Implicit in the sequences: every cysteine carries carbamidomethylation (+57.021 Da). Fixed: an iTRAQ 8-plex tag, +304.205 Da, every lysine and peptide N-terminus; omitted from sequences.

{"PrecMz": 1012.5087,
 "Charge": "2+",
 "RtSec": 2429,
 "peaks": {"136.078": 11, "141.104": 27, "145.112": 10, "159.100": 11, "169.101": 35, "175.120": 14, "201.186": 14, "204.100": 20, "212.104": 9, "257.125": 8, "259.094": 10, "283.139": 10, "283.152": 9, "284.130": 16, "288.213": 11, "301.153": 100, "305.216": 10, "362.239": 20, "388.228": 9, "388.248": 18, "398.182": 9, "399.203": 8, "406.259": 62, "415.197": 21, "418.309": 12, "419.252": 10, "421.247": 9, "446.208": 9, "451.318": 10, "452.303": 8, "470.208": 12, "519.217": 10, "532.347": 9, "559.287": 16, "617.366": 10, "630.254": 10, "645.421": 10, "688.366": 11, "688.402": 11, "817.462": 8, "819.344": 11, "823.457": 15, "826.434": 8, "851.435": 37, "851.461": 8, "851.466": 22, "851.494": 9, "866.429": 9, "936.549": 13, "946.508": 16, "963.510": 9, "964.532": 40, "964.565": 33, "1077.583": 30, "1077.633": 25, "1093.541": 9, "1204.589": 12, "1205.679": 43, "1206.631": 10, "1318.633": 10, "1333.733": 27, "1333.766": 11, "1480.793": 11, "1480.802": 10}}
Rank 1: TPNAYILQQFENPAN (near certain, 99%)
Elemental formula: C84[13C]7H138N23[15N]O28 | Calculated mass: 2023.0318 Da | Mass error: -14.3 ppm | Intensity explained: 43% | Bonds covered: 12 of 14 | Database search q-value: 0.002 | Termini: one end was not made by the enzyme
What each peak is:
y3	301.153
b1	406.259
b8	1205.679
b6	964.532
b9	1333.733
b7	1077.633
y4	415.197
y2	204.100
PNAYI internal	559.287
y3-NH3	284.130
a6	936.549
b4	688.402
imm. Y	136.078
b10	1480.802
whole tag	305.216
b3	617.366
y11-H2O	1318.633
PNAY internal	446.208
b5	851.461

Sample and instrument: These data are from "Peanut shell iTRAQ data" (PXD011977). The analysed material came from Arachis hypogaea. Sample details: run type: fraction series; material: shell; extract: high-pH reversed-phase peptide fraction; itraq channels: mixed treatment conditions. The protease used was trypsin. Data were collected on TripleTOF 5600.